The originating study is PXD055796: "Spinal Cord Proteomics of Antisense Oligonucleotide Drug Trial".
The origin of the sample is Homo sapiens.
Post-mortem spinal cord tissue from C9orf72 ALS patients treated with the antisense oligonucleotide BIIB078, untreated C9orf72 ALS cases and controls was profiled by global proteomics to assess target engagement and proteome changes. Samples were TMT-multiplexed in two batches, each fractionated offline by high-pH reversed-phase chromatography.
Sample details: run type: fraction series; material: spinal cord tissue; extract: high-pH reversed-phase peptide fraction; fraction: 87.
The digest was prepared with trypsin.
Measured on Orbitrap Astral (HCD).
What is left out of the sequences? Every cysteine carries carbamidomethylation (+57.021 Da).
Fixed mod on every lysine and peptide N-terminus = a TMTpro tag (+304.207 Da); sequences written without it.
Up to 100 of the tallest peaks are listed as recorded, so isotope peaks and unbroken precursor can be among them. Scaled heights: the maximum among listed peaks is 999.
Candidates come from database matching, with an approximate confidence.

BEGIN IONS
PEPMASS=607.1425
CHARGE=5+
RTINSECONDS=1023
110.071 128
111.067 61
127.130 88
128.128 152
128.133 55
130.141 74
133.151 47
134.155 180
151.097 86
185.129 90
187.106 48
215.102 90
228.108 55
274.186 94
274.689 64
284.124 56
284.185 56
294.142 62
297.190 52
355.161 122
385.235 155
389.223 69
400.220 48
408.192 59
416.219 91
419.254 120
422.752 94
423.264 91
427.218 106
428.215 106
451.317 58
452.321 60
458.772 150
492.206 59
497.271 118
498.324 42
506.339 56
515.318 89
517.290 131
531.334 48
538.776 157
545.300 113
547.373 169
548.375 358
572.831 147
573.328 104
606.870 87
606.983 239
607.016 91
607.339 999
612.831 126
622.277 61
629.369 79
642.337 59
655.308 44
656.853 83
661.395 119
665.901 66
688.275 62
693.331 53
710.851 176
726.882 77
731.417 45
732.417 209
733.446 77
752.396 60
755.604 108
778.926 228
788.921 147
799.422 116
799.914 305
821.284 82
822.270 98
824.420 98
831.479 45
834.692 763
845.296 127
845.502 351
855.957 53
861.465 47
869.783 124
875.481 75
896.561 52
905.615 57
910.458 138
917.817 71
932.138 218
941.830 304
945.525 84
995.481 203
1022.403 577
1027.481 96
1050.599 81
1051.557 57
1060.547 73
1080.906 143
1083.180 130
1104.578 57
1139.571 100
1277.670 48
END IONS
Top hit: NLEALALDLMEPEQAVDLTLPK
Confidence: 0.90
Calculated mass: 3030.6808 Da | Share of listed intensity explained: 15% | Cleavages seen: 5 of 21 | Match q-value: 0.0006 | Source protein: X-ray repair cross-complementing protein 6 (XRCC6, P12956) | Protein's organism: Homo sapiens | Neutral mass: 3030.676 Da | Stretches of unproven order: L2-A4, A6-L20
Marked peaks: 451.317 y1; 548.375 y2; 419.254 b1; 732.417 b4; 845.502 b5; 531.334 y2-NH3; 515.318 b2-NH3; 127.130 reporter ion; 128.128 reporter ion; 128.133 reporter ion; 130.141 reporter ion; 133.151 reporter ion; 134.155 reporter ion